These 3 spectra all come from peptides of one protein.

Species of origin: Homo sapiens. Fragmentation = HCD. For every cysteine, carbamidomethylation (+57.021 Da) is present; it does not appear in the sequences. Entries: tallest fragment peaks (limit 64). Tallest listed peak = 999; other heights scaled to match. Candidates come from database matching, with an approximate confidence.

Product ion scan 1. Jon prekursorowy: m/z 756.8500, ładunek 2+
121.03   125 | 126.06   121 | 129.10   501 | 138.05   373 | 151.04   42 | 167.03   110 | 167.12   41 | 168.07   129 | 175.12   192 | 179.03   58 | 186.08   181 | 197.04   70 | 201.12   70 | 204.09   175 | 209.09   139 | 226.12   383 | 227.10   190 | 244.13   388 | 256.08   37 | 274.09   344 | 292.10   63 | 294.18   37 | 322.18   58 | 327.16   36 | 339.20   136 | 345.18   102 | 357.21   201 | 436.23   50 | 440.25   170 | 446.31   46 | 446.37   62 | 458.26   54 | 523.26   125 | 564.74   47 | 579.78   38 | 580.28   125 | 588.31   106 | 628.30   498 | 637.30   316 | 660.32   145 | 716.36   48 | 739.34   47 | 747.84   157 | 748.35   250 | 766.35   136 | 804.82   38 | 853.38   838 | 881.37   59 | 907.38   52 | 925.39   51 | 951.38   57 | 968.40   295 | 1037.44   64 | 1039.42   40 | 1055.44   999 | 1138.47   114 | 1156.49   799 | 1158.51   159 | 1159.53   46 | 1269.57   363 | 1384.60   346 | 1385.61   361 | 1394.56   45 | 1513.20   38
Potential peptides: {"KDITSDSENSNFR": "almost certain"}
Fragment matches:
m/z 175.12: y1
m/z 226.12: b2-H2O
m/z 227.10: b2-NH3
m/z 244.13: b2
m/z 339.20: b3-H2O
m/z 357.21: b3
m/z 436.23: y3
m/z 440.25: b4-H2O
m/z 458.26: b4
m/z 523.26: y4
m/z 637.30: y5
m/z 660.32: b6
m/z 747.84: p-H2O^2
m/z 748.35: p-H2O^2 M+1
m/z 766.35: y6
m/z 853.38: y7
m/z 951.38: y8-NH3
m/z 968.40: y8
m/z 1037.44: y9-H2O
m/z 1055.44: y9
m/z 1138.47: y10-H2O
m/z 1156.49: y10
m/z 1269.57: y11
m/z 1384.60: y12
m/z 1385.61: y12 M+1

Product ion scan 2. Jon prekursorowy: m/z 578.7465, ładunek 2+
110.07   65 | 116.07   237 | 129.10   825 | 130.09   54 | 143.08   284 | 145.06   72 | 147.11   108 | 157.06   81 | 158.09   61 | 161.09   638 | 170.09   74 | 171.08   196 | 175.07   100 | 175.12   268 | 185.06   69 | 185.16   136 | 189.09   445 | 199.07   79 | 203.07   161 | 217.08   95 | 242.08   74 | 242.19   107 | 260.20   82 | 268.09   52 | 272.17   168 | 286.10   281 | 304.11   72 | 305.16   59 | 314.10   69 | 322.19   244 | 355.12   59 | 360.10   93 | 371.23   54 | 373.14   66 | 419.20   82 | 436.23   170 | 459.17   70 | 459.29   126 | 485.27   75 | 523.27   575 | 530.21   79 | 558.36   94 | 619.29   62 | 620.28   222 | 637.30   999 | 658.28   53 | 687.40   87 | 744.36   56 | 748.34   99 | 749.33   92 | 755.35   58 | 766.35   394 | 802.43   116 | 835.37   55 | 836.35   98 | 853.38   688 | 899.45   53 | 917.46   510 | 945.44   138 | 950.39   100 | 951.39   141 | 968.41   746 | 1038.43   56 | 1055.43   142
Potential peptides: {"TSDSENSNFR": "almost certain"}
Fragment matches:
m/z 158.09: y1-NH3
m/z 161.09: a2
m/z 171.08: b2-H2O
m/z 175.07: int. SD-CO
m/z 175.12: y1
m/z 185.06: int. SD-H2O
m/z 189.09: b2
m/z 199.07: int. SE-H2O
m/z 203.07: int. SD
m/z 217.08: int. SE
m/z 286.10: b3-H2O
m/z 304.11: b3
m/z 305.16: y2-NH3
m/z 322.19: y2
m/z 373.14: b4-H2O
m/z 419.20: y3-NH3
m/z 436.23: y3
m/z 523.27: y4
m/z 619.29: y5-H2O
m/z 620.28: y5-NH3
m/z 637.30: y5
m/z 748.34: y6-H2O
m/z 749.33: y6-NH3
m/z 766.35: y6
m/z 835.37: y7-H2O
m/z 836.35: y7-NH3
m/z 853.38: y7
m/z 950.39: y8-H2O
m/z 968.41: y8
m/z 1055.43: y9

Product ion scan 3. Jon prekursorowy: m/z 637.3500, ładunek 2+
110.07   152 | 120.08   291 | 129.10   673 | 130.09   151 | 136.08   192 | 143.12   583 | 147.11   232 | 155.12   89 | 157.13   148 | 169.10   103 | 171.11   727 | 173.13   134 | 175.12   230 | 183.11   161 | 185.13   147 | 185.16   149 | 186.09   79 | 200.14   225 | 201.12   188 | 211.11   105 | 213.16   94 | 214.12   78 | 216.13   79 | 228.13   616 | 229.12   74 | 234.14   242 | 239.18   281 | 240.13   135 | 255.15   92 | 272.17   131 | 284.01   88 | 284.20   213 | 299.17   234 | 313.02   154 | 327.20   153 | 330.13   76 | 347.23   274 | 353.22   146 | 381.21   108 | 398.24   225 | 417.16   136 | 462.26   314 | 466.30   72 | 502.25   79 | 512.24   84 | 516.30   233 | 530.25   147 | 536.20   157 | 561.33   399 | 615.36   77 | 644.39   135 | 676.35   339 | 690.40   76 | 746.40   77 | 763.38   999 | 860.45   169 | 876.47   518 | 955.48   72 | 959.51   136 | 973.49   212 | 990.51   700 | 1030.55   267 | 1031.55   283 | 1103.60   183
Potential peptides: {"VAINLSDVDLSK": "highly likely"}
Fragment matches:
m/z 129.10: y1-H2O
m/z 130.09: y1-NH3
m/z 143.12: a2
m/z 147.11: y1
m/z 157.13: int. AI-CO
m/z 171.11: b2
m/z 173.13: int. LS-CO
m/z 183.11: int. LS-H2O
m/z 185.13: int. AI
m/z 200.14: int. IN-CO
m/z 201.12: int. LS
m/z 216.13: y2-H2O
m/z 228.13: int. IN
m/z 229.12: int. DL
m/z 234.14: y2
m/z 284.20: b3
m/z 299.17: int. AIN
m/z 330.13: int. DVD
m/z 347.23: y3
m/z 381.21: b4-NH3
m/z 398.24: b4
m/z 417.16: int. SDVD
m/z 462.26: y4
m/z 561.33: y5
m/z 676.35: y6
m/z 763.38: y7
m/z 876.47: y8
m/z 973.49: y9-NH3
m/z 990.51: y9
m/z 1103.60: y10

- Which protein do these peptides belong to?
  Tumor necrosis factor receptor superfamily member 6 (FAS, P25445).

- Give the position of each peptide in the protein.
  VAINLSDVDLSK (220-231), KDITSDSENSNFR (316-328), TSDSENSNFR (319-328).

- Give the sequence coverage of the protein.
  Coverage: 25 of 335 residues, 7%.